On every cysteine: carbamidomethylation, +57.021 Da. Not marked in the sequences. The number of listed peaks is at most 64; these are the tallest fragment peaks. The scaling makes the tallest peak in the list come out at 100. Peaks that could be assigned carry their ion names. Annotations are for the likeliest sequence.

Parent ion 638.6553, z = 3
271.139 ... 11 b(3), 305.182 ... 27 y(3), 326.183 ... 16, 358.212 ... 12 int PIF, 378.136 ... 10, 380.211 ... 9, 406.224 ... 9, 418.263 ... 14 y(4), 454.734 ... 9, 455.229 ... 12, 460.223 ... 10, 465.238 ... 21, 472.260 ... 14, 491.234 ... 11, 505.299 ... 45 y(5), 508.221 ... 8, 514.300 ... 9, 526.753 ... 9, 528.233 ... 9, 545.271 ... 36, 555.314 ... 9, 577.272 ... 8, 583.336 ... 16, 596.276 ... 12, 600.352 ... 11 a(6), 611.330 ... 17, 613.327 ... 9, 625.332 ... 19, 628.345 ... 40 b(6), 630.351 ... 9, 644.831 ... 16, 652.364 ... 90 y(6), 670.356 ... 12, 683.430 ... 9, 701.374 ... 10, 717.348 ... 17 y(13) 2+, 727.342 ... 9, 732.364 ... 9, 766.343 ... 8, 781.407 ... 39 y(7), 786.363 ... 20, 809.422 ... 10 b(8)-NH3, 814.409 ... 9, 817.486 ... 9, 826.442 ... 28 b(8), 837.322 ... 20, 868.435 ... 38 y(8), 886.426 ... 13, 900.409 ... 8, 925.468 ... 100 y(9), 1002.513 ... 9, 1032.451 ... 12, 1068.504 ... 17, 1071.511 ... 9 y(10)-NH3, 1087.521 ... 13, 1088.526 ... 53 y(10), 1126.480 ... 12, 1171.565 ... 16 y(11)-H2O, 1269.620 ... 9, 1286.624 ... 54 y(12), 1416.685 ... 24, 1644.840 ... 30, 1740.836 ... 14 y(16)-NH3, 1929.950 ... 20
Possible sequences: {"GVNPIFPTYGSEFSISAK": 0.99}
Molecular formula: C89H132N20O27
Calculated monoisotopic mass: 1912.9571 Da
Share of listed intensity explained: 51%
Precursor neutral mass: 1912.944 Da
Residues whose order the peaks leave open: G1-N3, P4-I5, P7-T8, S16-K18

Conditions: The biological material was derived from Flavobacterium johnsoniae. Protease for the digest: trypsin. Acquisition was done on timsTOF Pro.